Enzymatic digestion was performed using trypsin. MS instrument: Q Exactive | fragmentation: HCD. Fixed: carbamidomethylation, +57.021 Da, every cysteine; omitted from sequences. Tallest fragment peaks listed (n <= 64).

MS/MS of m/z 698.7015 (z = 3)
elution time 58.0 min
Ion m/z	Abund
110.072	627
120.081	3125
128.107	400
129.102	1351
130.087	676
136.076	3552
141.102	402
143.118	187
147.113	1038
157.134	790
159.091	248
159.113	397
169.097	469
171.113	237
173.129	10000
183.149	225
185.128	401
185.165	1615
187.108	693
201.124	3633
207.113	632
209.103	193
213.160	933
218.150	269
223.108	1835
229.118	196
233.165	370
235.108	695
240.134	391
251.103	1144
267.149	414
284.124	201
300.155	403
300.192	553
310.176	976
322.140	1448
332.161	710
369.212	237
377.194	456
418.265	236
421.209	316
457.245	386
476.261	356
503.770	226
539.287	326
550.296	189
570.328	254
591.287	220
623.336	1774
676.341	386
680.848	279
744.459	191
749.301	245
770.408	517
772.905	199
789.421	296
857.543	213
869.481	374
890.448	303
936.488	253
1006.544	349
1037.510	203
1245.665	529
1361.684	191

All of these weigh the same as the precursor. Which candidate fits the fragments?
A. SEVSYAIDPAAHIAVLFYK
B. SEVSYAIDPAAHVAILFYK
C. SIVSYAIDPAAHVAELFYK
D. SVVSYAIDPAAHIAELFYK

Final answer: C, SIVSYAIDPAAHVAELFYK.

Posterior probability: 99%
Assignments:
- a2+, 173.13
- b2+, 201.12
- Imm-Y, 136.08
- Imm-F, 120.08
- internal-SY-CO, 223.11
- y11++, 623.34
- internal-IV-CO, 185.17
- internal-SYA, 322.14
- y1-H2O+, 129.10
- internal-SY, 251.10
- y1+, 147.11
- y2+, 310.18
- internal-IV, 213.16
- internal-AI-CO, 157.13
- internal-YA, 235.11
- internal-VS, 187.11
- y1-NH3+, 130.09
- internal-YA-CO, 207.11
- Imm-H, 110.07
- b3+, 300.19
- y11+, 1245.67
- y6+, 770.41
- internal-PA, 169.10
- y6-NH3++, 377.19
- internal-AID, 300.16
- internal-PA-CO, 141.10
- internal-AI, 185.13
- internal-VS-CO, 159.11
- internal-PAA, 240.13
- y3+, 457.25
- y7+, 869.48
- internal-PAAHV, 476.26
- y8+, 1006.54
- y9++, 539.29
- internal-VSYA, 421.21
- y12++, 680.85
- y4+, 570.33
- internal-VA, 171.11
- b4-H2O+, 369.21
- y8++, 503.77
- internal-DPA, 284.12
- y14++, 772.91
- internal-ID, 229.12
- internal-AH, 209.10
- internal-VA-CO, 143.12